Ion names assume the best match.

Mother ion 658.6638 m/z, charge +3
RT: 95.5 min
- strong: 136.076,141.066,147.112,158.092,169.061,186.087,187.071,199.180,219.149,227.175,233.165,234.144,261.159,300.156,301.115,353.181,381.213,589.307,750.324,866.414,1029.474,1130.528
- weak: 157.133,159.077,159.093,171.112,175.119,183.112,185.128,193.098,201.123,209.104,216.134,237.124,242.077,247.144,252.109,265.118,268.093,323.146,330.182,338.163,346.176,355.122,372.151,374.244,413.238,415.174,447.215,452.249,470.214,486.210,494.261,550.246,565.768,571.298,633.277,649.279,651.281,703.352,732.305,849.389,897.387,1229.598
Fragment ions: y1 (147.11), y2 (234.14), y3 (381.21), y4 (452.25), y5 (589.31), y6 (703.35), y7 (866.41), y8 (1029.47), y9 (1130.53), y9++ (565.77), y10 (1229.60), b2 (186.09), b3 (301.12), b4 (372.15), y2-H2O (216.13), y5-H2O (571.30), y7-NH3 (849.39), b2-NH3 (169.06), b4-NH3 (355.12), a2 (158.09), int. AI-CO (157.13), int. AD-CO (159.08), int. VT-H2O (183.11), int. AI (185.13), int. AD (187.07), int. IL-CO (199.18), int. VT (201.12), int. HA (209.10), int. FV-CO (219.15), int. IL (227.18), int. LF-CO (233.17), int. TY-CO (237.12), int. FV (247.14), int. NH (252.11), int. LF (261.16), int. TY (265.12), int. DAI (300.16), int. NHA (323.15), int. ILF (374.24), int. DAIL (413.24), int. YNH (415.17), int. NHAF (470.21), int. YNHA (486.21), Y immonium (136.08), a2 13C (159.09)
Candidate: NADAILFVTYYNHAFSK - 99%
Mods: none; Chemical formula: C93H132N22O26; Precursor error: +0.6 ppm; Explained intensity: 80%; Cleavages seen: 13 of 16; Order not shown by the fragments: N1-A2, I5-F7

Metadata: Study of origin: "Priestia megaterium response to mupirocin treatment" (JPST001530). Taxonomy: Priestia megaterium NBRC 15308 = ATCC 14581. Conditions of this sample: strain: NBRC 15308 (ATCC 14581). Enzymatic digestion was performed using trypsin. What were the spectra measured on? Q Exactive.